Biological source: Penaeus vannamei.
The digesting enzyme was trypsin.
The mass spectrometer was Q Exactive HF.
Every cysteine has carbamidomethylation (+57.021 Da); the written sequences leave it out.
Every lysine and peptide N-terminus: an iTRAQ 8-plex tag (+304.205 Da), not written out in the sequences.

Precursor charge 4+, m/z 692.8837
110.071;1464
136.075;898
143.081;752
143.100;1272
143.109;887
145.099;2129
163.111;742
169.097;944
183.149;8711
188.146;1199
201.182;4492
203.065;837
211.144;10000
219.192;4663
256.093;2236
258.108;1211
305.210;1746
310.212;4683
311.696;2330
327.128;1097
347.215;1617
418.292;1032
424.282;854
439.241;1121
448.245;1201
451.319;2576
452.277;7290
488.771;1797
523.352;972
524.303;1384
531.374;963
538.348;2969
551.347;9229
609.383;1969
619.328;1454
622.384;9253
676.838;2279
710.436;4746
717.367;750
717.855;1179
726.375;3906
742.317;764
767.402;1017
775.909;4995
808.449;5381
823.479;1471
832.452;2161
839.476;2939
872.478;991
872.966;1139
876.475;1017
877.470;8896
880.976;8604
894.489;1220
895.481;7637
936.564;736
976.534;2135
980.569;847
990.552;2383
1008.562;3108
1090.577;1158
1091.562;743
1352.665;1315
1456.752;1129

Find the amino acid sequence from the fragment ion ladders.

The precursor, m/z 692.8837 with charge state 4+, has neutral mass 2767.506 Da.

Starting from water plus a proton (19.018), the y series reads from the C-terminus:
y1 451.319: +432.301 = K(+304.21)
y2 538.348: +87.029 = S
y3 609.383: +71.035 = A
y4 710.436: +101.053 = T
y5 839.476: +129.040 = E
y6 976.534: +137.058 = H
y7 1090.577: +114.043 = N
y9 1352.665: +262.088 = a gap consistent with D + F, or M + M
Delta (MH+ - last y): 1415.85 = a stretch of undetermined residues

Series: b; read from: N-terminus; start: a proton (1.007):
b1 452.277: +451.270 = F with the terminal +304.21
b2 551.347: +99.070 = V
b3 622.384: +71.037 = A
b ion 808.449: +186.065 = a gap consistent with W, or A + D, or E + G
b ion 895.481: +87.032 = S
b ion 1008.562: +113.081 = L/I

Between the cleavages of b 1008.562 and y 1352.665, by the precursor mass: 408.29 = a stretch of undetermined residues

These steps get as far as FVA{186.065}SL{408.29}{262.088}NHETASK, leaving the gaps open. Leu and Ile weigh the same, so both are written L.

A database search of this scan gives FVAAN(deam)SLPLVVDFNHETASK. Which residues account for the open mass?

186.065 = AN(deam) (calculated 186.064)
408.29 = PLVV (calculated 408.274)
262.088 = DF (calculated 262.095)
Calculated mass 2767.501 Da; observed 2767.506 Da.

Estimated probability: 99%
What each peak is:
451.319: y_1
538.348: y_2
609.383: y_3
710.436: y_4
839.476: y_5
976.534: y_6
488.771: y_6^2
1090.577: y_7
619.328: y_8^2
1352.665: y_9
676.838: y_9^2
726.375: y_10^2
775.909: y_11^2
832.452: y_12^2
880.976: y_13^2
452.277: b_1
551.347: b_2
622.384: b_3
808.449: b_5
895.481: b_6
1008.562: b_7
717.367: y_10-H2O^2
717.855: y_10-NH3^2
767.402: y_11-NH3^2
877.470: b_6-H2O
990.552: b_7-H2O
424.282: a_1
523.352: a_2
980.569: a_7
143.081: internal-AA
183.149: internal-LP-CO
203.065: internal-N(deam)S
211.144: internal-LP
258.108: internal-AAN(deam)
310.212: internal-PLV
524.303: internal-PLVVD
110.071: imm. H
305.210: cleaved tag